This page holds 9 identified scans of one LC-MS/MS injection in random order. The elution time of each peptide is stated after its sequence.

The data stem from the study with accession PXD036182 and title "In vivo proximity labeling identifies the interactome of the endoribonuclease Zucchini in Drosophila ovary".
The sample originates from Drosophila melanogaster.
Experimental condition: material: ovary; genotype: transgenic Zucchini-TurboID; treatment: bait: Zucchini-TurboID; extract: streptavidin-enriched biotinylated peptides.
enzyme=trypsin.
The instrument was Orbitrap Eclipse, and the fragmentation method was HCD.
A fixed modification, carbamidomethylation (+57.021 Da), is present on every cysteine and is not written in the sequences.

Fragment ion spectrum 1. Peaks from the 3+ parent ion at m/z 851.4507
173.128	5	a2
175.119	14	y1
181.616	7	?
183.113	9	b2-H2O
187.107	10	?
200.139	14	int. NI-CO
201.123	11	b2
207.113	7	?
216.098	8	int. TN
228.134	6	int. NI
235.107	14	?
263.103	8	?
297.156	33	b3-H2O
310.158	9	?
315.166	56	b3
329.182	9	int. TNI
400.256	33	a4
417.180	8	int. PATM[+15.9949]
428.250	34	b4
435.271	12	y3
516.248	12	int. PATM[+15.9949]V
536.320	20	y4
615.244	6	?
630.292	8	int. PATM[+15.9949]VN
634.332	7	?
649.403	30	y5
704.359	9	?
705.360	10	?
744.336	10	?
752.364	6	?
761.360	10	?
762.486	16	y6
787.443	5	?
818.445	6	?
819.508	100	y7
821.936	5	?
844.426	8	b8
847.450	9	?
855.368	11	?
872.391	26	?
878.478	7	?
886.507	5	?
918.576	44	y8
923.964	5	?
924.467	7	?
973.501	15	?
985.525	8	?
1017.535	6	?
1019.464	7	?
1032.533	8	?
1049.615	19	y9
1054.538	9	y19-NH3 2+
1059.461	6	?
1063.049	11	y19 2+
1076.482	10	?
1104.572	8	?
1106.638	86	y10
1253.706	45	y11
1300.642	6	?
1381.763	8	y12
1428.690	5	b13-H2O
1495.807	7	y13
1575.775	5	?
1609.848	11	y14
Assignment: VTNIPATM[+15.9949]VNNQFGMVGLLTFIR
ID confidence: 0.99
Eluted at 82.0 min

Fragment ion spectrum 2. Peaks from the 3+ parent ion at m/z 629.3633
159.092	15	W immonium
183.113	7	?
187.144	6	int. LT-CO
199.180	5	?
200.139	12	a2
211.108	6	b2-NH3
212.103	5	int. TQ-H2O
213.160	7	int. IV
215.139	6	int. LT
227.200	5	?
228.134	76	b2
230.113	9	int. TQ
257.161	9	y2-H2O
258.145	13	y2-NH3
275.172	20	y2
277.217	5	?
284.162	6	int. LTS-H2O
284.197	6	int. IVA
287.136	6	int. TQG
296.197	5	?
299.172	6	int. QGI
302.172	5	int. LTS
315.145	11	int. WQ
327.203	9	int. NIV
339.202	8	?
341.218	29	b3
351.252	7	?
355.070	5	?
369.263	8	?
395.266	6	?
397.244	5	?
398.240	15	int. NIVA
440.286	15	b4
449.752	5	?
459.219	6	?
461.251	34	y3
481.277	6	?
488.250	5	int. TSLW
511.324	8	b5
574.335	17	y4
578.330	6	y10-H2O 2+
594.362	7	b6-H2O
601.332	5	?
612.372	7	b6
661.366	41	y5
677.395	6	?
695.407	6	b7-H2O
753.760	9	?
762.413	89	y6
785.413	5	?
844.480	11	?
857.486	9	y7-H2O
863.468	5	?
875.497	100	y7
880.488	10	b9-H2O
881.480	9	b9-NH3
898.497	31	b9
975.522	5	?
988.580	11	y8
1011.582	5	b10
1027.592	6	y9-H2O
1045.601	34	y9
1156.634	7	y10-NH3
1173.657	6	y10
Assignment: INIVATTQGILTSLWQK
ID confidence: 0.99
Eluted at 87.1 min

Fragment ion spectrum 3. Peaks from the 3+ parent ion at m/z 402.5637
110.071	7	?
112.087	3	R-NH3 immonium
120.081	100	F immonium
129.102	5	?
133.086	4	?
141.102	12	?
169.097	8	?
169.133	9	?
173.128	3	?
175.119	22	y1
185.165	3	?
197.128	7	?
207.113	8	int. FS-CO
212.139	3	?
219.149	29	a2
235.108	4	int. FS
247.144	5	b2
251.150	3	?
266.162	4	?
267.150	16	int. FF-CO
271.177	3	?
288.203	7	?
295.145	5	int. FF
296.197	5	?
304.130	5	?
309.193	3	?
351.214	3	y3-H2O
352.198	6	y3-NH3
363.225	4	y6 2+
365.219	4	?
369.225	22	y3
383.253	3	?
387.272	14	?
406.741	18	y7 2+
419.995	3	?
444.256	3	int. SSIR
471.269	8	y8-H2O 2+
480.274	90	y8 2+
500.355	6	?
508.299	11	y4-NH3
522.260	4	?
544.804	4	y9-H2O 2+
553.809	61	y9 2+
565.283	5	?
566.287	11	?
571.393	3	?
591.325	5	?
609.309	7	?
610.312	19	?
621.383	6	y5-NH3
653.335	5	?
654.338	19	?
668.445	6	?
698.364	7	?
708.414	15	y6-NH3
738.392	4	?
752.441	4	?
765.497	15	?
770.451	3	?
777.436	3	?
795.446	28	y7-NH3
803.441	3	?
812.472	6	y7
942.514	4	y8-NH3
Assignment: VFFSSIRPPR
ID confidence: 0.99
Eluted at 28.7 min

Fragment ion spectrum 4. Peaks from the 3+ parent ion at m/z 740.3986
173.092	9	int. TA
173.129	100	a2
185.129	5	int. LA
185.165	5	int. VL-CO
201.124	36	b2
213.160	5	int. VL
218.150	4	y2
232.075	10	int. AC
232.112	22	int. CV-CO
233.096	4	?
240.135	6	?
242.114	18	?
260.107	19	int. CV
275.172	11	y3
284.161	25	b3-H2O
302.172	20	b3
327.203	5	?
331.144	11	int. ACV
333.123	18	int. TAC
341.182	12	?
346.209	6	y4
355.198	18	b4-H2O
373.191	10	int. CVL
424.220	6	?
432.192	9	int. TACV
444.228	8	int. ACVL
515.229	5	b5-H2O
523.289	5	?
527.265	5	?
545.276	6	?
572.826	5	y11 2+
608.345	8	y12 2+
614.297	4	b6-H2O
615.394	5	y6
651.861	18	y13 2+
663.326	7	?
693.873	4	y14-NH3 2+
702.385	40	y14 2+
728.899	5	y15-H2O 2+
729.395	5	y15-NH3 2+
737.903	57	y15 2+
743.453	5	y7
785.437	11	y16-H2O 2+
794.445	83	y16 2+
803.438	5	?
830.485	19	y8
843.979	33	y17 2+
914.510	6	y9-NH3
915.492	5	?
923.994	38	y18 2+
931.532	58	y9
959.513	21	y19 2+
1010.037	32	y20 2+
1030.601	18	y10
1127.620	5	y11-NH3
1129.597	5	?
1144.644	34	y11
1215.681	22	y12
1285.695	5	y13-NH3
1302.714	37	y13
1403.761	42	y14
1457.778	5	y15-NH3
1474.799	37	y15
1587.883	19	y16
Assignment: SITACVLATSANVTSQRLAGAK
ID confidence: 0.99
Eluted at 34.6 min

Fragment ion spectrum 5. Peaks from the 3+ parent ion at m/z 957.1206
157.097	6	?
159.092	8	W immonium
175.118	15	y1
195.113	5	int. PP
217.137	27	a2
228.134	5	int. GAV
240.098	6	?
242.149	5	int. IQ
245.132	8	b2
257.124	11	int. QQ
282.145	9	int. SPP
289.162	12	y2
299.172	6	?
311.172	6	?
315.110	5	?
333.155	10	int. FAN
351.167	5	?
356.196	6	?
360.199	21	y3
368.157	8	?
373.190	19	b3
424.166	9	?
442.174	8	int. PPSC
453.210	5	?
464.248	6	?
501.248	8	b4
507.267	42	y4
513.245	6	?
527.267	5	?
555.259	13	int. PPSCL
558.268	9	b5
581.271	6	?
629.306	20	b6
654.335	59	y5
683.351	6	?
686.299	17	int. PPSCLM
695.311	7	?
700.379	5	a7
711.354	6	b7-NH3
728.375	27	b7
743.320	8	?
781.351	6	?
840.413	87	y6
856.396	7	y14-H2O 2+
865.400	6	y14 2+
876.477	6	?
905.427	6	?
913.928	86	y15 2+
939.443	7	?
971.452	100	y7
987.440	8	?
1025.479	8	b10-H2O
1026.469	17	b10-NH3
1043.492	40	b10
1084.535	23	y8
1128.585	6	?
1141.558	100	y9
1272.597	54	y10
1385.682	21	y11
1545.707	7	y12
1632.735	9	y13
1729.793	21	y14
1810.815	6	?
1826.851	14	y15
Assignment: MIQQGAVNNSPPSCLMGLMWFFANR
ID confidence: 0.99
Eluted at 91.5 min

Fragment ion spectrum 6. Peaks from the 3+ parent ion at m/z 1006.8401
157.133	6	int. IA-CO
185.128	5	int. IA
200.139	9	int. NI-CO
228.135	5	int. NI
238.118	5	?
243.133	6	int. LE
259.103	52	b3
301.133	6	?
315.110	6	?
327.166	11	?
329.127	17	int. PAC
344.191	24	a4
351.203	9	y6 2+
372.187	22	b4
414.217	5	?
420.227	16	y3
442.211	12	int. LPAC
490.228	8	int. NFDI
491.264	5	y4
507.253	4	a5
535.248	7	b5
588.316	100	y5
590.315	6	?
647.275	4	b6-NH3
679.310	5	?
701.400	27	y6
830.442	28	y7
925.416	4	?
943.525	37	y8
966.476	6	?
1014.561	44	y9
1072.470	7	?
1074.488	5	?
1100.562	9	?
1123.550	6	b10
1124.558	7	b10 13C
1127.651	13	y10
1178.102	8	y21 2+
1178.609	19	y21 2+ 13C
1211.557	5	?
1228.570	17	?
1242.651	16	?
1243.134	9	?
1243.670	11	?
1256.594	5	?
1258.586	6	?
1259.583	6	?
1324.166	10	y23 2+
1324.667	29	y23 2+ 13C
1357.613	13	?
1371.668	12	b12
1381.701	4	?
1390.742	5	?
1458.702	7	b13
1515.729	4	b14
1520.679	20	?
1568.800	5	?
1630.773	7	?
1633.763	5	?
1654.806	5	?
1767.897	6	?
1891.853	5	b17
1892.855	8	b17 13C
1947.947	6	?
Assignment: SGNIYEGVFRTFSGNFDIALELPACIK
ID confidence: 0.99
Eluted at 80.4 min

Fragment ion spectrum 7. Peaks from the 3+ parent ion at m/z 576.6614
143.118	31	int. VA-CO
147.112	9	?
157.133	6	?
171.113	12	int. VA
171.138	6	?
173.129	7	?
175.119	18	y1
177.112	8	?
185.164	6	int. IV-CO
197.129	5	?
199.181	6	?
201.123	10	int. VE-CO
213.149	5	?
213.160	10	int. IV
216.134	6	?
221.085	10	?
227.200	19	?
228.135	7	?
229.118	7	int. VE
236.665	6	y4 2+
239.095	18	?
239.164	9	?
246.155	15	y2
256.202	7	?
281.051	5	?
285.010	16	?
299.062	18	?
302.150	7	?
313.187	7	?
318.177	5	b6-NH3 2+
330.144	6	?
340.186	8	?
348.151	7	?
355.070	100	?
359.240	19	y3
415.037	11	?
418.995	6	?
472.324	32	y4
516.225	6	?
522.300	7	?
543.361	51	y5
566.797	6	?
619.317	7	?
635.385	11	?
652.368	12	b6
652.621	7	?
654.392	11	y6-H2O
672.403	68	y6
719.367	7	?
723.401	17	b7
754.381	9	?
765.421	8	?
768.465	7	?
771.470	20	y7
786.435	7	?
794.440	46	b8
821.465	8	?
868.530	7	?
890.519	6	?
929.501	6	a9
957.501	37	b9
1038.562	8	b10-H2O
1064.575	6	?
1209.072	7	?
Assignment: [-17.0265]-QAEKIVAAYVEALIAR
ID confidence: 0.99
Eluted at 90.3 min

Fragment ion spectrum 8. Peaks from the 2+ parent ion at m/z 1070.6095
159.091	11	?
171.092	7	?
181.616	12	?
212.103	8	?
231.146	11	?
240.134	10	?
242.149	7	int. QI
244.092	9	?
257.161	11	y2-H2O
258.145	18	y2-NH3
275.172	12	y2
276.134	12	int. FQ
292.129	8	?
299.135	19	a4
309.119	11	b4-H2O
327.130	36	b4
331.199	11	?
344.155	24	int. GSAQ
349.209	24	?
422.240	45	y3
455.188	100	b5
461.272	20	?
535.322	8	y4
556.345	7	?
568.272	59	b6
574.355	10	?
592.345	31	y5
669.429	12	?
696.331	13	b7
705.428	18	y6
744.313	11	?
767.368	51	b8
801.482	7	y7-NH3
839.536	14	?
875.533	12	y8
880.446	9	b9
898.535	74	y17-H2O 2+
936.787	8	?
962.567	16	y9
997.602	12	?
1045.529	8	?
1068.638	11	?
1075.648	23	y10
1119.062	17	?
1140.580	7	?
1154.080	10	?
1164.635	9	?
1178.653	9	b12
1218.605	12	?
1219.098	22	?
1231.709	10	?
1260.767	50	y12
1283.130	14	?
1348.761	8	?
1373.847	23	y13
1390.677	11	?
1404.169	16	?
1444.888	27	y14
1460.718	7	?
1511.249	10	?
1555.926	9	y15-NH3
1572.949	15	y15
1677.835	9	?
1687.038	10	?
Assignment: [-17.0265]-QGSAQIQALGKLSGILGIFQK
ID confidence: 0.99
Eluted at 82.6 min

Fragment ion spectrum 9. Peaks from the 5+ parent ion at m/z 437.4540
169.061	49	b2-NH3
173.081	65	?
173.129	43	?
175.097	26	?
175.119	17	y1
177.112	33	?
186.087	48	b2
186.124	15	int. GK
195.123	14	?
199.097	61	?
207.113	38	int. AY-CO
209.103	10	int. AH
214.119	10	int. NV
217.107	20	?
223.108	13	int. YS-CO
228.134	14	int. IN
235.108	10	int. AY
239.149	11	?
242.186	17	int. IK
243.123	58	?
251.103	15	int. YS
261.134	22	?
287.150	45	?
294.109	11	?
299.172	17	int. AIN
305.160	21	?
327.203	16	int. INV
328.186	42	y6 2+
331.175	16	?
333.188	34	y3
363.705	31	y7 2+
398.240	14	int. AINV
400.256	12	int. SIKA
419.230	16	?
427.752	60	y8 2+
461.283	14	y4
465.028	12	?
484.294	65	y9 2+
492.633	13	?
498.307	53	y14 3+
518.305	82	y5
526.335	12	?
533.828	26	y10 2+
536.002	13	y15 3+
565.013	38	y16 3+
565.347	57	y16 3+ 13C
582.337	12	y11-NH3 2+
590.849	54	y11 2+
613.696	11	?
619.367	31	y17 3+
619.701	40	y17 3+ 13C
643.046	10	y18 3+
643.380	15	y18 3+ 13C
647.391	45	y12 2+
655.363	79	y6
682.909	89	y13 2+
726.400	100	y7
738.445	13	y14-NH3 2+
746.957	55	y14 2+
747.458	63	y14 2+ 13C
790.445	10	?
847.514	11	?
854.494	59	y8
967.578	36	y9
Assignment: GQAAYSIKAINVLKAHGKSAR
ID confidence: 0.99
Eluted at 16.4 min